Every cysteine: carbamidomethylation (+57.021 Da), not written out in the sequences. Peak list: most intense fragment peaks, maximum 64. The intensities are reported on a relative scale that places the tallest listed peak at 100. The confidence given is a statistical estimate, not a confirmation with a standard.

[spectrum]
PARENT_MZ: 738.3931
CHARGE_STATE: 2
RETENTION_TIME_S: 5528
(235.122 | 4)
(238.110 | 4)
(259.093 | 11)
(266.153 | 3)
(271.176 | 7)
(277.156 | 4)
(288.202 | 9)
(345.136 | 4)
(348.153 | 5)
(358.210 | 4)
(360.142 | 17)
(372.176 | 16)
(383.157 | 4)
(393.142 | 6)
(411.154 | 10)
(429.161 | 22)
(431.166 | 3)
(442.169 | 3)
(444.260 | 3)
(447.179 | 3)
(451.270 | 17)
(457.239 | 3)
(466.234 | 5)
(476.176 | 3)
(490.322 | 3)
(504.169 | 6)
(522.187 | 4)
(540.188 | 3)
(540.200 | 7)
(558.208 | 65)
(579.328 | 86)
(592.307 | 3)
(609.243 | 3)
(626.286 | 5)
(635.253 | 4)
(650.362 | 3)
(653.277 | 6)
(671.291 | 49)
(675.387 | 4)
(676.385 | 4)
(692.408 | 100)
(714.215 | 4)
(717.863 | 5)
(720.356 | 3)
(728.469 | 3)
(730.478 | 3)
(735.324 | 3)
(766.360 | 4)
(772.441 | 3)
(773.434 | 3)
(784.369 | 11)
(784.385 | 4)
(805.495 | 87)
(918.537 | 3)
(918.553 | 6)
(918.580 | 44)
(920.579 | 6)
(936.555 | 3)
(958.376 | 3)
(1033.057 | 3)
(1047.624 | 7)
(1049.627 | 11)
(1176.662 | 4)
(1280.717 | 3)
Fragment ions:
259.093: internal EE
271.176: y2-NH3
277.156: internal YL
288.202: y2
360.142: internal TEE
372.176: internal EEL
411.154: b4-H2O
429.161: b4
451.270: y3
540.188: b5-H2O
558.208: b5
579.328: y4
653.277: b6-H2O
671.291: b6
675.387: y5-NH3
692.408: y5
766.360: b7-H2O
784.369: b7
805.495: y6
918.580: y7
1047.624: y8
1176.662: y9
Candidate: [-17.0265]-QSTEELLIQYLR 0.99
Modifications: cyclisation to pyroglutamate on the N-terminus | Chemical formula: C66H106N16O22 | Calculated monoisotopic mass: 1474.7668 Da | Backbone bonds with an ion: 8 of 11 | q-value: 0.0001 | Observed mass: 1474.772 Da

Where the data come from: The sample originates from Adineta vaga. Protease for the digest: trypsin. Mass spectrometer used: timsTOF Pro.